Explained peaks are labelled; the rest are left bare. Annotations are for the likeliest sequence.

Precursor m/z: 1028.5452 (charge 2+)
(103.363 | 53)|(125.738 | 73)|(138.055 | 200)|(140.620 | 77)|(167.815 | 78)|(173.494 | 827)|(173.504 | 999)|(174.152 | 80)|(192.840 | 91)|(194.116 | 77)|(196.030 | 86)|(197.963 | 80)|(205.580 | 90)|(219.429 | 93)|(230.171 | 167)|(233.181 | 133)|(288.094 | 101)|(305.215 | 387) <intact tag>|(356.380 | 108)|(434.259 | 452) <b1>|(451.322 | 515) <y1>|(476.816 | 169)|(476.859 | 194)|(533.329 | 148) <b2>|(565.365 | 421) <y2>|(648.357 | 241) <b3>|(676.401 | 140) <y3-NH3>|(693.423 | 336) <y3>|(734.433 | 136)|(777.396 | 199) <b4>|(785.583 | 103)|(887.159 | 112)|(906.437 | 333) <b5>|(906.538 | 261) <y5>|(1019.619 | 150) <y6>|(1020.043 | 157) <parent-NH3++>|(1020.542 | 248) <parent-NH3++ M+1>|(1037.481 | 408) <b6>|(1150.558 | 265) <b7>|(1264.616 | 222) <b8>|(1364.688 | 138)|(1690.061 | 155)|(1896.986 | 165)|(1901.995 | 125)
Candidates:
  (+304.21)-EVDEQ(+0.98)MLNVQNK(+304.21): very strong
Elemental formula: C75[13C]14H148N18[15N]4O30S; Calculated monoisotopic mass: 2055.0804 Da; Explained intensity: 51%; Bond coverage: 11 of 11; Measured neutral mass: 2055.076 Da; Order taken from the database: none

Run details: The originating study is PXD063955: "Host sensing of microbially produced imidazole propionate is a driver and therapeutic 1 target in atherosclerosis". Derived from Mus musculus. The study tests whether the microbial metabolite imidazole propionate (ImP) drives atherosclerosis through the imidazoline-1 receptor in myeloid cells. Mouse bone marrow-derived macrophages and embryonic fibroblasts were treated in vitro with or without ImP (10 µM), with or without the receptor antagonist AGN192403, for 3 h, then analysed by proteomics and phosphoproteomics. The peptides result from digestion with trypsin. Acquisition details: instrument Orbitrap Fusion, fragmentation HCD.